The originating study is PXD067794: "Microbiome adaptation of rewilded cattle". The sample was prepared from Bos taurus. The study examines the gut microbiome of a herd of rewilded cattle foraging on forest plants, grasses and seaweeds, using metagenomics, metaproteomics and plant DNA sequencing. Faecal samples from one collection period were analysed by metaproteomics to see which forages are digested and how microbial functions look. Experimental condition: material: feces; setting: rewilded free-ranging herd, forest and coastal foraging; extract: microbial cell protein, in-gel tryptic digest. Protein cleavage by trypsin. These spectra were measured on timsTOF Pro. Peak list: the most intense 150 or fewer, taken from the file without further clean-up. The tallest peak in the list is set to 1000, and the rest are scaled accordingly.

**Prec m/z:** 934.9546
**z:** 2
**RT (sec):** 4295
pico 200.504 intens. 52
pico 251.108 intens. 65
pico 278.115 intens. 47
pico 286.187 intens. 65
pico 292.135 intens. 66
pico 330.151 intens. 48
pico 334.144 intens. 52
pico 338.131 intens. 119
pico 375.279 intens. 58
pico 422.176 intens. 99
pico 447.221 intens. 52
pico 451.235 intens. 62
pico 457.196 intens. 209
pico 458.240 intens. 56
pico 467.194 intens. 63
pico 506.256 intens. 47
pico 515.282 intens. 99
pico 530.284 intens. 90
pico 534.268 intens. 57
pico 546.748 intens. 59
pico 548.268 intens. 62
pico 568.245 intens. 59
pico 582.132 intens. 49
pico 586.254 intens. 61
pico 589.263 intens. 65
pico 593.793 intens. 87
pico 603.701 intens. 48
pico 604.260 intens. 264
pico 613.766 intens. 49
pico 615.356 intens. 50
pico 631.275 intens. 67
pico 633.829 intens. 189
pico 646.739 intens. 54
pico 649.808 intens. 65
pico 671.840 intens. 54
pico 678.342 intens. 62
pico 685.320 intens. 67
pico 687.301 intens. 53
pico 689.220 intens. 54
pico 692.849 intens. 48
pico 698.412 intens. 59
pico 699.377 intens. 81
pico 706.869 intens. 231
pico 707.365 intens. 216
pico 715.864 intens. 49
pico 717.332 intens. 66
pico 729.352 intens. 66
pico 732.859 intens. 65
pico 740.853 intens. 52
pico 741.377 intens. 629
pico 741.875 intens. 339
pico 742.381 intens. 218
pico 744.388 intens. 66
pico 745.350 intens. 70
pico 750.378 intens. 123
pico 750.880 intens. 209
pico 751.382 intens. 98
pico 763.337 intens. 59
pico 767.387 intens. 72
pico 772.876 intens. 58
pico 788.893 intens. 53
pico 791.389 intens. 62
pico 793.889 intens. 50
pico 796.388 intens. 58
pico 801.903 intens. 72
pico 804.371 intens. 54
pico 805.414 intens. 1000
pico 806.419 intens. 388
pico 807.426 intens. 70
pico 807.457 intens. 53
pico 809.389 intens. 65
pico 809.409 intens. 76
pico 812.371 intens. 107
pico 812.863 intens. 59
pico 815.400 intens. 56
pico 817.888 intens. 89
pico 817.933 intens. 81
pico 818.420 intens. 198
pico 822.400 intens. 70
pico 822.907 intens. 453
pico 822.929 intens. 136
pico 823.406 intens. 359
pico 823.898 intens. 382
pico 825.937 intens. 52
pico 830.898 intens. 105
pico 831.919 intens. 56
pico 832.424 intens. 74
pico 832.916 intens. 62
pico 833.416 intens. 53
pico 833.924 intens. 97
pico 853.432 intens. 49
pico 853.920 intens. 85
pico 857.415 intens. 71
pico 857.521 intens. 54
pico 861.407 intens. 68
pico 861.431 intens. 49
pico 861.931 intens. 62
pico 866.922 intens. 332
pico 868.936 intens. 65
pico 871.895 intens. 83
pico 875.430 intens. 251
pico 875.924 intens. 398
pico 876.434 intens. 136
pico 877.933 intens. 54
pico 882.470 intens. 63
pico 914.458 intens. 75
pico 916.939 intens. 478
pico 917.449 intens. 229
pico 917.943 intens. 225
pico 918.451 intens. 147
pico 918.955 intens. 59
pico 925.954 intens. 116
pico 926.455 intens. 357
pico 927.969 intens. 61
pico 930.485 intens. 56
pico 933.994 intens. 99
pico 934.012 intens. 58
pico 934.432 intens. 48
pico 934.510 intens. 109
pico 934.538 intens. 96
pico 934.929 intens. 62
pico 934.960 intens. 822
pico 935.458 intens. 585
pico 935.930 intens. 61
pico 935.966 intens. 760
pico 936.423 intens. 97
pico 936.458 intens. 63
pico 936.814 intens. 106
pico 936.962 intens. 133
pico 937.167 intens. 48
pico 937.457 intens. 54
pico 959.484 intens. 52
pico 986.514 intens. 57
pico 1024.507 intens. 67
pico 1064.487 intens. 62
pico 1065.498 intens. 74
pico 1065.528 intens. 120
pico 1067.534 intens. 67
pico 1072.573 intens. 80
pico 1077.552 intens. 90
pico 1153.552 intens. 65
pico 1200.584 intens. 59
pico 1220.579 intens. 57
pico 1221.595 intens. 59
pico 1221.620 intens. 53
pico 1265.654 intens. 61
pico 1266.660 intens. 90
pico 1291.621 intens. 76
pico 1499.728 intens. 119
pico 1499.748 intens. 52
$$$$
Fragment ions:
  338.13 internal SYS
  457.20 y4
  548.27 b5
  586.25 y5-H2O
  604.26 y5
  706.87 b12²⁺
  707.37 b12²⁺+i
  717.33 y6
  741.38 b13-H2O²⁺
  741.88 b13-H2O²⁺+i
  742.38 b13-H2O²⁺+2i
  750.38 b13²⁺
  750.88 b13²⁺+i
  751.38 b13²⁺+2i
  804.37 y7
  805.41 b7
  806.42 b7+i
  807.43 b7+2i
  822.91 b14-H2O²⁺
  823.41 b14-H2O²⁺+i
  831.92 b14²⁺
  832.42 b14²⁺+i
  866.92 b15-NH3²⁺
  875.43 b15²⁺
  925.95 precursor-H2O²⁺
  926.46 precursor-NH3²⁺
  1064.49 y9
  1065.50 y9+i
  1065.53 b9
  1220.58 y10
  1265.65 b11
  1266.66 b11+i
  1499.73 b13
Peptide matches:
- AFTDLTRPYSLFSYST: confident
Modified residues: none
Elemental formula: C87H125N19O27
Theoretical neutral mass: 1867.8992 Da
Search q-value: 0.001
Observed mass: 1867.895 Da
Residues whose order the peaks leave open: A1-L5, P8-Y9